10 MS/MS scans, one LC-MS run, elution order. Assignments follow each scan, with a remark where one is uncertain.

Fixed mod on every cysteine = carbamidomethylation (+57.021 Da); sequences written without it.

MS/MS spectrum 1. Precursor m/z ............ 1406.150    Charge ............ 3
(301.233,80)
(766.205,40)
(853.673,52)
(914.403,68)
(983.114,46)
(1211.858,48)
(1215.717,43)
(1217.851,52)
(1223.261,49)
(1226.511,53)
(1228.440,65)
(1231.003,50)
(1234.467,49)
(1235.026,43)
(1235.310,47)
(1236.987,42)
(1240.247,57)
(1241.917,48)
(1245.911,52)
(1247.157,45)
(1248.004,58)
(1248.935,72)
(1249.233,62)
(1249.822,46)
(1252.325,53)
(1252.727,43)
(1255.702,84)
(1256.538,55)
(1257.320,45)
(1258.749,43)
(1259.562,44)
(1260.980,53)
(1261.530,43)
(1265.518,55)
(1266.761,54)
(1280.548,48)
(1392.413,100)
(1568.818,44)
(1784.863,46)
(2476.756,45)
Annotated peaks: nothing assigned
Proposed sequence: unknown

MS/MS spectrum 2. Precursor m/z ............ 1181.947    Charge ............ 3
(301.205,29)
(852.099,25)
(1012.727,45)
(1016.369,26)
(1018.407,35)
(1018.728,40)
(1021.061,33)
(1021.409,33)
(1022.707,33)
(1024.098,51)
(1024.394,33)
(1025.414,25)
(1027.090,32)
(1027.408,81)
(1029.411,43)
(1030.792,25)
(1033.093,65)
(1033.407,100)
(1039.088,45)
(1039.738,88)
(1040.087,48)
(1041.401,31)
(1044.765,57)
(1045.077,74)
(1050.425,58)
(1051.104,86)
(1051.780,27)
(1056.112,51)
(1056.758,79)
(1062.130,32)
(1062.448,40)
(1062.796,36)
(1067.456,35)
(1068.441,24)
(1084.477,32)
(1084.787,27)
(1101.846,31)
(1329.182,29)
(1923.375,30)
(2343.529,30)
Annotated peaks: nothing assigned
Proposed sequence: no peptide assigned

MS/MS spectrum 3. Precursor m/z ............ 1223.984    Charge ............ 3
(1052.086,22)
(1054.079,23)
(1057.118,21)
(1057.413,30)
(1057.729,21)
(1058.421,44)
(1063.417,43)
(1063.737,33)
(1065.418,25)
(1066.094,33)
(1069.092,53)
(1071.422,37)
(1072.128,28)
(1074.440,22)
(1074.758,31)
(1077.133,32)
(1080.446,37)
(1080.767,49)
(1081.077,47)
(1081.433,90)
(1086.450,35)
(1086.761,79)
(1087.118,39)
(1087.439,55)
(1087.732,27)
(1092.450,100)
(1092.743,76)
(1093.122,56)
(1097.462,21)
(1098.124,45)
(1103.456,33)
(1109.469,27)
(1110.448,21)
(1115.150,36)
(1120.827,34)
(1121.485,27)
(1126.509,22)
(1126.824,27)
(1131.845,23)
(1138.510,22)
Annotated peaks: nothing assigned
Proposed sequence: unknown

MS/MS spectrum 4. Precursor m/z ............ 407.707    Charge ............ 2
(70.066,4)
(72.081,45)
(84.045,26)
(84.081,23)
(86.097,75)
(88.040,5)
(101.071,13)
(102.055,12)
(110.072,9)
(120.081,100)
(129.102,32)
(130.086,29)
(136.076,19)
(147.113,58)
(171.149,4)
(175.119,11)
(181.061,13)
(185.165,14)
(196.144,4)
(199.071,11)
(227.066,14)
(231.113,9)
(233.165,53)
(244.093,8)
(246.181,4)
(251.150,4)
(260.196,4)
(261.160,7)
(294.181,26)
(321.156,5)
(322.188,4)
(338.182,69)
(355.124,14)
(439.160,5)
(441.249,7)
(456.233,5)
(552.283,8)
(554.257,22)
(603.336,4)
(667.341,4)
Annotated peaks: nothing assigned
Proposed sequence: no confident match

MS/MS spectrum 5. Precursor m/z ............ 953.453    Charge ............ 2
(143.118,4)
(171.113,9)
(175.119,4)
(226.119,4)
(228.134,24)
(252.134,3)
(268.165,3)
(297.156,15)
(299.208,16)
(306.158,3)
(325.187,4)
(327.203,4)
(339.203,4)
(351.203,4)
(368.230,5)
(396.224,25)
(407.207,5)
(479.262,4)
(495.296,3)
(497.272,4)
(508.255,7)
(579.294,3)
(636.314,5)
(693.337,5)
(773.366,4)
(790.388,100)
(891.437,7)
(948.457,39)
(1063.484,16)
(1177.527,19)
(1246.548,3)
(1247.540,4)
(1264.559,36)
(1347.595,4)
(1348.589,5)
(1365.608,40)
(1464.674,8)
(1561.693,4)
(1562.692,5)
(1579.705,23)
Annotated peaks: nothing assigned
Proposed sequence: unidentified

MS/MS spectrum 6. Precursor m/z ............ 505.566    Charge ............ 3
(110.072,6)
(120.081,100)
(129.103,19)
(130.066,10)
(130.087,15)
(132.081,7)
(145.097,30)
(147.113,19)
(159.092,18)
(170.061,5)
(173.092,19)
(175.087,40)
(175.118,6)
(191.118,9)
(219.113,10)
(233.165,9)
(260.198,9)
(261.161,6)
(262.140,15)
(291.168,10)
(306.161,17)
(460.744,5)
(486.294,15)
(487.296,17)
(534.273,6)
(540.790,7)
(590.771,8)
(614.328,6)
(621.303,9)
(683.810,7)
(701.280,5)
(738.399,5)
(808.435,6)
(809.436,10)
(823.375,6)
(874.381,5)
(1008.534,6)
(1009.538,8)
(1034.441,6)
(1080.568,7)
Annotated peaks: nothing assigned
Proposed sequence: none found

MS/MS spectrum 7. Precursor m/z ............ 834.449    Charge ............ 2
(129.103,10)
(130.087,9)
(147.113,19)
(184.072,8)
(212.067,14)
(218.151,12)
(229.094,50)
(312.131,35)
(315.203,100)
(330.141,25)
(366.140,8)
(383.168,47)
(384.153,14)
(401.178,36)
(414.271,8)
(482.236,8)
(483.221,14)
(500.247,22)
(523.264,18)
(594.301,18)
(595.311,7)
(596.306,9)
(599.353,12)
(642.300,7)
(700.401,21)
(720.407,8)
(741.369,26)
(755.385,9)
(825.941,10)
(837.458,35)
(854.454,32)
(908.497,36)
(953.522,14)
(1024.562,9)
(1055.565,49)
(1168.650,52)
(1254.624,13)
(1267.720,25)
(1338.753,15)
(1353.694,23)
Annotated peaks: nothing assigned
Proposed sequence: no confident match

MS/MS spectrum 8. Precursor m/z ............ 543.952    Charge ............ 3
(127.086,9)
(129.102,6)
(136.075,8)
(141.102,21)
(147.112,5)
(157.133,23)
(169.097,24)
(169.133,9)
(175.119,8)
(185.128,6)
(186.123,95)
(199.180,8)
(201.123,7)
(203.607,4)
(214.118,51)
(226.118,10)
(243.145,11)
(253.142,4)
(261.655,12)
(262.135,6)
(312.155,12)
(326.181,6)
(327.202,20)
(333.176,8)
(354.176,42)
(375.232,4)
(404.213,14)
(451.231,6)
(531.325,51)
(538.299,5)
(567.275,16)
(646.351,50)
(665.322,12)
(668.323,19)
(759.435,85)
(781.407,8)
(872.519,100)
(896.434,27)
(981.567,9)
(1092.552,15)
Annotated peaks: nothing assigned
Proposed sequence: no peptide assigned
Part of the spectrum fits: NVIIDGVTVR, 2+, precursor 543.32. Ions: y1 175.119, b2 214.118, b3 327.202, y3 375.232, y5 531.325, y6 646.351, y7 759.435, y8 872.519

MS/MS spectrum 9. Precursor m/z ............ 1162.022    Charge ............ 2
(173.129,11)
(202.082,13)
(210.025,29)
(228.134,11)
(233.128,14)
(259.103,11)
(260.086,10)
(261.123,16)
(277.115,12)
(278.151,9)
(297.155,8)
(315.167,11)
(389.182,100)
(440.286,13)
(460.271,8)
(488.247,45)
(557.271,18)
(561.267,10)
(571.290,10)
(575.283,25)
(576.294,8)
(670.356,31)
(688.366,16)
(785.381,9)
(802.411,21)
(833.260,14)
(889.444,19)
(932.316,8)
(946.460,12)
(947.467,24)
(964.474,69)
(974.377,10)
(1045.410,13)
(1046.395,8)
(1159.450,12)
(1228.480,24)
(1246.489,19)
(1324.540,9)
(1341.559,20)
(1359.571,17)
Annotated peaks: nothing assigned
Proposed sequence: no reliable match

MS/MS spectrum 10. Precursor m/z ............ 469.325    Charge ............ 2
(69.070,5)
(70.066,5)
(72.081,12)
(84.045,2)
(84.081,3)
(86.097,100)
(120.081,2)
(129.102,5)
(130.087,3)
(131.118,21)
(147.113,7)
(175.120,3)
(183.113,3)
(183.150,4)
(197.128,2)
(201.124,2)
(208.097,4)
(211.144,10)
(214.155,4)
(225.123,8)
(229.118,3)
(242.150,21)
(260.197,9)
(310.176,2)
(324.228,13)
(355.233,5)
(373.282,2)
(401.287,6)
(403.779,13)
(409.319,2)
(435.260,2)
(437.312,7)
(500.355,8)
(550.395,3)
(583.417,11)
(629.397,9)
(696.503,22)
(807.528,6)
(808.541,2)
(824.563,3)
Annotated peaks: y1 147.113, y2 260.197, y3 373.282, y5 583.417, y6 696.503, y7 824.563, b2 242.150, b3 355.233, y1-H2O 129.102, y1-NH3 130.087, y7-NH3 807.528, b2-NH3 225.123, a2 214.155, int LP-CO 183.150, int LP 211.144, int LLP 324.228, int LLPL 437.312, P immonium 70.066, Q-NH3 immonium 84.045, K-NH3 immonium 84.081, L/I immonium 86.097
Proposed sequence: IQLLPLLK
ID confidence: strong

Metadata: The sample was taken from Segatella baroniae B14. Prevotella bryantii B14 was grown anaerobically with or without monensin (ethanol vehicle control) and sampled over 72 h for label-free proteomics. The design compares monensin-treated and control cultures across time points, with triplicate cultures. Experimental condition: strain: B14; material: cells; medium: M2-B. Peptides were produced with trypsin as the protease. Spectra from Q Exactive HF, fragmentation method HCD.